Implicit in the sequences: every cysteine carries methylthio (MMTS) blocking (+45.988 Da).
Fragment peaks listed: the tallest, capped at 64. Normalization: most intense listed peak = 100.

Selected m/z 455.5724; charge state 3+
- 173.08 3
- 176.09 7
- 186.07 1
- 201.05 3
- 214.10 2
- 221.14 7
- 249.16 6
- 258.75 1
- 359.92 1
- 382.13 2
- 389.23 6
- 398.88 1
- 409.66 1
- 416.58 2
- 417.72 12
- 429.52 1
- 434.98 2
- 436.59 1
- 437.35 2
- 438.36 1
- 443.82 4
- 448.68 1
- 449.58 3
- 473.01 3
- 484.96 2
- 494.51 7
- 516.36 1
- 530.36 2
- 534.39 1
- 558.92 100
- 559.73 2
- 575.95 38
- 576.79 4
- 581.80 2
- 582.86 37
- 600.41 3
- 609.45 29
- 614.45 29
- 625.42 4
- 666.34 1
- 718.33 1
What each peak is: 558.92 = y10++, 609.45 = y11++, 614.45 = y5-NH3, 221.14 = a2, 249.16 = b2, 473.01 = y8++, 600.41 = y11-H2O++, 449.58 = precursor-H2O+++
Shortlist:
  FTGDIISDVNRK [90%]
Intensity explained: 54%; Backbone bonds with an ion: 3 of 11; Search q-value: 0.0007

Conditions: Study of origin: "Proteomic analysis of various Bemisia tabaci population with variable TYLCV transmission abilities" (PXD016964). The sample derives from Bemisia tabaci. The sample: material: whole adult insects; medium: cotton seedlings. Protein digestion was performed with trypsin. The data come from LTQ Orbitrap Velos. MS2 resolution: low (0.5 m/z tolerance).